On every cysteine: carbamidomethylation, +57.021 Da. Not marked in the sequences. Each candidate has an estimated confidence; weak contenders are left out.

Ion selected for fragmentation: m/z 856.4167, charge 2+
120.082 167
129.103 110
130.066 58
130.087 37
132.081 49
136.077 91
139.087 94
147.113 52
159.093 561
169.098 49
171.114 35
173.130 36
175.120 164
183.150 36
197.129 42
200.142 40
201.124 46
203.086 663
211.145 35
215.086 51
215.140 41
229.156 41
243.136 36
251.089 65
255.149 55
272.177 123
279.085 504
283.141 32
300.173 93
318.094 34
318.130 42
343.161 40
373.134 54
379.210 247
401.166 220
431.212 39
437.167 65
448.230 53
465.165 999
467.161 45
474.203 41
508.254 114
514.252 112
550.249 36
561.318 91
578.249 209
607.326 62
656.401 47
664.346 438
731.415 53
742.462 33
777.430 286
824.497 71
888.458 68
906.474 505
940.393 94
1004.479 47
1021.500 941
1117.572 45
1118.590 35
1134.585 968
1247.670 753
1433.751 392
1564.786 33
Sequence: M(ox)MWLIDELGVEGFR 0.70; else MM(ox)WLIDELGVEGFR 0.30
Localization is not certain.
Assignments (top candidate): b3+ (465.17) | y10+ (1134.59) | y9+ (1021.50) | y11+ (1247.67) | immonium W (159.09) | y8+ (906.47) | b2+ (279.09) | y6+ (664.35) | y12+ (1433.75) | y7+ (777.43) | y3+ (379.21) | b3-CH4SO+ (401.17) | b4+ (578.25) | immonium F (120.08) | y1+ (175.12) | internal WL-CO (272.18) | y4+ (508.25) | b4-CH4SO+ (514.25) | internal WL (300.17) | y8-H2O+ (888.46) | a2+ (251.09) | a3+ (437.17) | y5+ (607.33) | b2-CH4SO+ (215.09) | y9-NH3+ (1004.48) | internal MW (318.13) | internal EL-CO (215.14) | internal GVEG (343.16) | internal MWL (431.21) | internal EL (243.14) | internal LG (171.11) | y13+ (1564.79)

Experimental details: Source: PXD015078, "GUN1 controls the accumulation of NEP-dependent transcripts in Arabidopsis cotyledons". Sample organism: Arabidopsis thaliana. The sample: strain: Col-0; genotype: wild type; material: seedlings (cotyledons); treatment: lincomycin; time: 6 days after sowing; extract: soluble protein fraction. The peptides come from proteins digested with trypsin. Mass spectrometer used: Q Exactive.